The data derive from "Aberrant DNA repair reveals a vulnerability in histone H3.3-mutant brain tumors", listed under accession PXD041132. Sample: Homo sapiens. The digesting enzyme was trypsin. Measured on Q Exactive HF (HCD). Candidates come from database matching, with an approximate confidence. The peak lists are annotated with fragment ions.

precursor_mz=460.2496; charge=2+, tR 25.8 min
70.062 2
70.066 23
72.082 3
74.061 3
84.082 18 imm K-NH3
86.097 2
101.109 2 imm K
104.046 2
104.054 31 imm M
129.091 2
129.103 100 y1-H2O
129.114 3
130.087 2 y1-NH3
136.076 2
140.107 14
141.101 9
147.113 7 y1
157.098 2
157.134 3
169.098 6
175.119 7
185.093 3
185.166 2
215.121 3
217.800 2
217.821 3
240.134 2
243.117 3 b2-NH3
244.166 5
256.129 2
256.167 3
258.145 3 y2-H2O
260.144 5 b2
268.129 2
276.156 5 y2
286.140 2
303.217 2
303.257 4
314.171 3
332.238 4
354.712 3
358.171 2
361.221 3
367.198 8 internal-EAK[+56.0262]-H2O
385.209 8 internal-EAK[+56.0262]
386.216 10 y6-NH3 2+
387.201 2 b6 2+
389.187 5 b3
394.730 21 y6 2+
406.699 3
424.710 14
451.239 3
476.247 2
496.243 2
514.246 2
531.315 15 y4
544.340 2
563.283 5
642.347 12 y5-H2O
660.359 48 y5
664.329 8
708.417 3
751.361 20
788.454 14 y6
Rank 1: MKEAK[+56.0262]EK, fairly confident
Modifications: propionylation on K5
Chemical formula: C39H70N10O13S
Theoretical neutral mass: 918.4845 Da
Error: +0.2 ppm
Organism: Homo sapiens
Precursor neutral mass: 918.485 Da